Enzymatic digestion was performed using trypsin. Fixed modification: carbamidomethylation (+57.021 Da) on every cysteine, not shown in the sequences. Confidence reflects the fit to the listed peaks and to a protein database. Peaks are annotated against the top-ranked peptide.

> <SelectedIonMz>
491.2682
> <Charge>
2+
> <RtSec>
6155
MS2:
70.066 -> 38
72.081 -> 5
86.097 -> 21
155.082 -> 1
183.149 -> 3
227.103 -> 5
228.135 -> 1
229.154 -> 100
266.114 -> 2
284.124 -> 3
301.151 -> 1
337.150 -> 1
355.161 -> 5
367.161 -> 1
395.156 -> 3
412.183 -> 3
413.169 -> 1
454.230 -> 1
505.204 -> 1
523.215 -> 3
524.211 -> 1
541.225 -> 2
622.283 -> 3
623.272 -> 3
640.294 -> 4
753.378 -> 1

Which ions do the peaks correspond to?
70.07 immonium P
72.08 immonium V
86.10 immonium L/I
155.08 internal GP
227.10 internal PE
228.14 internal QV
229.15 y2
266.11 b3-H2O
284.12 b3
337.15 internal PEQ-H2O
355.16 internal PEQ
395.16 b4-H2O
412.18 internal GPEQ
413.17 b4
454.23 internal PEQV
523.22 b5-H2O
541.23 b5
622.28 b6-H2O
623.27 b6-NH3
640.29 b6
753.38 b7

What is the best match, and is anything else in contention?
EGPEQVIPI
P(correct): 0.98

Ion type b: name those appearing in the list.
b3, b4, b5, b6 and b7.